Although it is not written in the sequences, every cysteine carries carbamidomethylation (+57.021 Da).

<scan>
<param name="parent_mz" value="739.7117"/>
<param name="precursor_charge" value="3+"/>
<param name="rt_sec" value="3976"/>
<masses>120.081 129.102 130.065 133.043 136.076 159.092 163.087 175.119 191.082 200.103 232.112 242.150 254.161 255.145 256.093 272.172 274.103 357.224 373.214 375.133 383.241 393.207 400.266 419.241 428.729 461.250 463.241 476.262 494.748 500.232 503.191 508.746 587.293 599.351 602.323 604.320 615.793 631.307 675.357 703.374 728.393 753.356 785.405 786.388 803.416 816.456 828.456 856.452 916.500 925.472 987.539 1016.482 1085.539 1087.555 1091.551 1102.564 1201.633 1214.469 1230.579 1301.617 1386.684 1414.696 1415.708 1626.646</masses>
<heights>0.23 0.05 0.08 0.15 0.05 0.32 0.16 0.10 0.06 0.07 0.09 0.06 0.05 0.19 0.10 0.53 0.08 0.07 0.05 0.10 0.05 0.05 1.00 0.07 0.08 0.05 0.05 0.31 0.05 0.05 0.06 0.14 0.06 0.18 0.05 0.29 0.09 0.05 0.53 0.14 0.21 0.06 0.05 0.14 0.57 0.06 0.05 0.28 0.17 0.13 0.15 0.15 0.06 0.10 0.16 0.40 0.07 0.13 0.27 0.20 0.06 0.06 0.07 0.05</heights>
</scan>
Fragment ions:
120.081  imm F
133.043  imm C(cam)
175.119  y1
200.103  internal QA
242.150  internal LQ
254.161  y2-H2O
255.145  y2-NH3
272.172  y2
357.224  b3
375.133  internal CVD
419.241  y3
428.729  b7 2+
476.262  y4
500.232  b8-NH3 2+
503.191  internal QCVD
508.746  b8 2+
587.293  y5-NH3
599.351  b5
604.320  y5
615.793  b10 2+
675.357  y6
728.393  b6
786.388  y7-NH3
803.416  y7
828.456  a7
856.452  b7
916.500  y8
987.539  y9
1016.482  b8
1085.539  y10-NH3
1102.564  y10
1201.633  y11
1230.579  b10
1301.617  b11
1414.696  b12
1415.708  b12 13C
Peptide: LSRLEEQCVDALQAQGFPR 0.99
PTMs: only the fixed ones
Monoisotopic mass: 2216.1008 Da
Mass error: +5.6 ppm
Precursor neutral mass: 2216.113 Da
Residues whose order the peaks leave open: L1-R3, L4-E5

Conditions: Sample from Homo sapiens. Sample details: clinical group: histologically normal; time: adult; material: gallbladder; extract: basic reversed-phase peptide fractionation; method: basic reversed-phase fractionation, LTQ Orbitrap Elite; fraction: 10. The proteins underwent trypsin digestion. Fragment ions were generated by HCD.